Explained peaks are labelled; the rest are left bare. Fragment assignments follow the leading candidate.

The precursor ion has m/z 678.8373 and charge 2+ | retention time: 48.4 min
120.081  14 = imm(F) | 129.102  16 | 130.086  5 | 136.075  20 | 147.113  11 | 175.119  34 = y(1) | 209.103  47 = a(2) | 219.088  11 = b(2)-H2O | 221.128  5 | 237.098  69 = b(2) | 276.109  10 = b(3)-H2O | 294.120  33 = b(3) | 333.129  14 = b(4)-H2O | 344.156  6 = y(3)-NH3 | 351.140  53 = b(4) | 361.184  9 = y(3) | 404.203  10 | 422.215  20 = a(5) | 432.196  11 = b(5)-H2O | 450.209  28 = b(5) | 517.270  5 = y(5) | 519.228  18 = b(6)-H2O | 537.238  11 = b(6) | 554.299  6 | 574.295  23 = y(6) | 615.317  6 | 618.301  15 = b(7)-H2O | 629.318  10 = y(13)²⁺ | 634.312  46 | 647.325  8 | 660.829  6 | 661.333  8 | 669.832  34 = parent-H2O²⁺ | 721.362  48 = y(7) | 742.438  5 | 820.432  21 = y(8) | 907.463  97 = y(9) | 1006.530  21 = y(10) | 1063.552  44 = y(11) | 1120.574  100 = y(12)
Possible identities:
1. (fo)-AHGGVSVFGGVGER (90%)
Mods: formylation on the N-terminus
Precursor mass error: +1.4 ppm
Matched intensity: 84%
Cleavages seen: 11 of 13
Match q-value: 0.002
Neutral mass: 1355.660 Da

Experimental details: The study surveys histone post-translational modifications across brown algae and an outgroup to trace chromatin evolution. Histones from fertile gametophytes of several species were profiled by mass spectrometry to identify modifications, alongside ChIP-seq and RNA-seq. Nuclei isolation and acid extraction of histones, TCA precipitation, short run on 14% SDS-PAGE, in-gel trypsin digestion; nanoLC-MS/MS on C18 with Orbitrap Astral (DDA, HCD) or Orbitrap Exploris 480. Digestion protease: trypsin. Fragmentation was done with HCD.